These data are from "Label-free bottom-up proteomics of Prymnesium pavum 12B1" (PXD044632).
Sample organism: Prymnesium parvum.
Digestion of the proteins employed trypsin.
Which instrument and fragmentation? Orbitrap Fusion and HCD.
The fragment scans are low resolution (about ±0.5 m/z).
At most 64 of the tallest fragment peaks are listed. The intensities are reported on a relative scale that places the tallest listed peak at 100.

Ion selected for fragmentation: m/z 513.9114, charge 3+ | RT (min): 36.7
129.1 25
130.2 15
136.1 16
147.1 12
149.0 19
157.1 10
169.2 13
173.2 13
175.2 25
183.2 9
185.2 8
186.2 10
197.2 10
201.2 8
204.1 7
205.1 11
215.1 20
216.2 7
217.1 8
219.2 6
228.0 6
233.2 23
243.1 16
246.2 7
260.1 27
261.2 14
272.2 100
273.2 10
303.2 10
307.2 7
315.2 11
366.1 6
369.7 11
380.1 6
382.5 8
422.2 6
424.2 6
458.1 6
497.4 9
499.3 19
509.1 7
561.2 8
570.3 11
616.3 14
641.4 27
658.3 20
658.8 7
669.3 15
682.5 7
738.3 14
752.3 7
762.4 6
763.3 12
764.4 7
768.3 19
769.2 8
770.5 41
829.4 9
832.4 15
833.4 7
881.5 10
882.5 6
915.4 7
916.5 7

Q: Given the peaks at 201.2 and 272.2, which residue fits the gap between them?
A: For a gap of 71.0, the match is alanine (A), with residue mass 71.0.

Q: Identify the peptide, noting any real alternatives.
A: EAAEEEAHAAEGVVK
Conf.: 90%
Competing matches: EAAEM[Oxidation]SSFRRSPR (confidence 5%)
Different peptides fit this precursor.

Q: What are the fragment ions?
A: {"y(1)-H2O": 129.1, "y(1)": 147.1, "y(3)(2+) or a(2)": 173.2, "b(2)": 201.2, "y(2)": 246.2, "b(3)": 272.2, "y(9)": 881.5, "y(9) isotope": 882.5}